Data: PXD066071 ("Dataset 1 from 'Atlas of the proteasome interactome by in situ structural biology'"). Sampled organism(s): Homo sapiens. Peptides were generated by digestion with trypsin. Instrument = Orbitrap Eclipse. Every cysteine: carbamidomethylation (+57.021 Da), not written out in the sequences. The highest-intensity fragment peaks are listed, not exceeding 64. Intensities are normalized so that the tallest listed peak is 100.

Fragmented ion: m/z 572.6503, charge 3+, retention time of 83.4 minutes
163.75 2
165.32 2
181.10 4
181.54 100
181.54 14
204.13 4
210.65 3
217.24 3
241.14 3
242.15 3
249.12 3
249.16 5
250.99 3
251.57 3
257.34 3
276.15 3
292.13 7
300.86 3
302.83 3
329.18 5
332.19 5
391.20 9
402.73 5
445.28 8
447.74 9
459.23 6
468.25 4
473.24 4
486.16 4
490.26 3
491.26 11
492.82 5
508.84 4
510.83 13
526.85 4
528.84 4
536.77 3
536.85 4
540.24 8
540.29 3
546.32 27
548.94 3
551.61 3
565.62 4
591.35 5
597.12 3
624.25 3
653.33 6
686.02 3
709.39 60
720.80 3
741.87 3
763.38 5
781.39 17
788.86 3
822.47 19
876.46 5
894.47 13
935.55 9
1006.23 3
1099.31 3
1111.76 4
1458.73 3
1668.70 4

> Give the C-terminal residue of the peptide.
Lysine [K].

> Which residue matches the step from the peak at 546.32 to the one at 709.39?
Subtraction gives 163.07, which matches the residue mass of tyrosine (Y) (163.06).

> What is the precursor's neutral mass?
The value is 1714.929 Da, the product of (m/z − 1.00728) and 3.

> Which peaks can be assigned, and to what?
709.39: y6; 546.32: y5; 822.47: y7; 781.39: b6; 894.47: b7; 935.55: y8; 445.28: y4; 540.24: b4; 292.13: b2; 653.33: b5; 402.73: y7-H2O(2+); 332.19: y3; 763.38: b6-H2O; 876.46: b7-H2O; 204.13: y2; 490.26: internal-QTFL

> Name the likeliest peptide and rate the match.
YQTFLQLLYTLQGK
Confidence: high

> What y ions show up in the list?
y2, y3, y4, y5, y6, y7 and y8.

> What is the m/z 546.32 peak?
It is y5 at m/z 546.32: the last 5 residues (TLQGK), charge 1+.